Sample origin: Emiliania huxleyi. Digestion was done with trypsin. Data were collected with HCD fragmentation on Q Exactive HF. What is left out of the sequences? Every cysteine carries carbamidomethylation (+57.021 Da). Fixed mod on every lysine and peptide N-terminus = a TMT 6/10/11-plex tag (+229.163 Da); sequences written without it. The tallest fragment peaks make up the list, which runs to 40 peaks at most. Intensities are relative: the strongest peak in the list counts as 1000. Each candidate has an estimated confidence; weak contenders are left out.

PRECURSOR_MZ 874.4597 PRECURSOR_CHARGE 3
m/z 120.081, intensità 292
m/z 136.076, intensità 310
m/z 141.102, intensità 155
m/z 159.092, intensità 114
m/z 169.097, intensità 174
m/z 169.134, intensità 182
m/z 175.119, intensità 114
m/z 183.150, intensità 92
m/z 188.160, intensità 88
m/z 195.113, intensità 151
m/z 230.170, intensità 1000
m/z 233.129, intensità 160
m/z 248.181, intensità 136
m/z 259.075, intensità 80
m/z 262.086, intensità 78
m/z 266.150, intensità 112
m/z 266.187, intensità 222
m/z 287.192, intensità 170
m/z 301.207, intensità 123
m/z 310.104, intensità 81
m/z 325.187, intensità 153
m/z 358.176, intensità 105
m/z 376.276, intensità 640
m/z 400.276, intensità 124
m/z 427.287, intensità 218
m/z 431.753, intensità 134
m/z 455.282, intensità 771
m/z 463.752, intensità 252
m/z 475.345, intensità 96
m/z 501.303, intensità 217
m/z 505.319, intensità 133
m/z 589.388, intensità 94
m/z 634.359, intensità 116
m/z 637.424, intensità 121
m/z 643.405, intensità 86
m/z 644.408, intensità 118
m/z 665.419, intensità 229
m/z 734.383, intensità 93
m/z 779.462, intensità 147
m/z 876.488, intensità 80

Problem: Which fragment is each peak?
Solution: [(376.28, "y1"), (505.32, "y2"), (634.36, "y3"), (876.49, "y5"), (734.38, "y10^2+"), (287.19, "b1"), (455.28, "b3"), (665.42, "b5"), (779.46, "b6"), (427.29, "a3"), (637.42, "a5"), (141.10, "int(PA-28)"), (169.10, "int(PA)"), (195.11, "int(PP)"), (262.09, "int(NM(ox))"), (266.15, "int(PAP)"), (325.19, "int(PLN)"), (358.18, "int(PPY)"), (120.08, "Imm-F"), (136.08, "Imm-Y"), (230.17, "whole tag")]

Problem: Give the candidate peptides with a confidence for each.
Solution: GPAPLNM(ox)EVPPYSFIEEEK (high)